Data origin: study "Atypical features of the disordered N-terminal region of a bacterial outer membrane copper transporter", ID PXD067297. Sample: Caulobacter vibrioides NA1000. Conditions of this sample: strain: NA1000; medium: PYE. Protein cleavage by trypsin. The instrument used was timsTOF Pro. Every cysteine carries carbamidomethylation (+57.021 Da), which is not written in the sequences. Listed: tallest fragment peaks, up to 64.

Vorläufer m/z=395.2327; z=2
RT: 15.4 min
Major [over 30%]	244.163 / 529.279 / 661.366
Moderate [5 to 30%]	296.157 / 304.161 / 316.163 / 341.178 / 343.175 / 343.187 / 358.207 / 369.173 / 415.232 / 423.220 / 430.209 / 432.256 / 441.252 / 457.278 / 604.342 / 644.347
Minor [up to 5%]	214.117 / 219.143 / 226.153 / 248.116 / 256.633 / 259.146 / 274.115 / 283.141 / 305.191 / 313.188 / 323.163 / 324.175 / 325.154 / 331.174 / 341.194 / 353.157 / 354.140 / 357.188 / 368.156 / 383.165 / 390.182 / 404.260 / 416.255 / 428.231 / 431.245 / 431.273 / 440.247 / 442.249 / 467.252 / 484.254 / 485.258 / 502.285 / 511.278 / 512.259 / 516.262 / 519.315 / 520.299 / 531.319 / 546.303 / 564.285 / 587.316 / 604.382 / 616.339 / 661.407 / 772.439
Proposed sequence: KGFVNPK
Confidence in the match: high
Next best: none
Calculated monoisotopic mass: 788.4545 Da
Precursor error: -4.6 ppm
Cleavages seen: 5 of 6
From protein: Cell shape-determining protein MreB (mreB, A0A0H3C7V4)
Position in protein: 100-106
Order not fixed by the main ion series: P6-K7
Ion assignments:
mz,ion
214.117,VN internal
226.153,y2-H2O
244.163,y2
305.191,a3
316.163,b3-NH3
341.178,y3-NH3
358.207,y3
415.232,b4-NH3
432.256,b4
440.247,y4-NH3
457.278,y4
529.279,b5-NH3
546.303,b5
587.316,y5-NH3
604.342,y5
644.347,y6-NH3
661.366,y6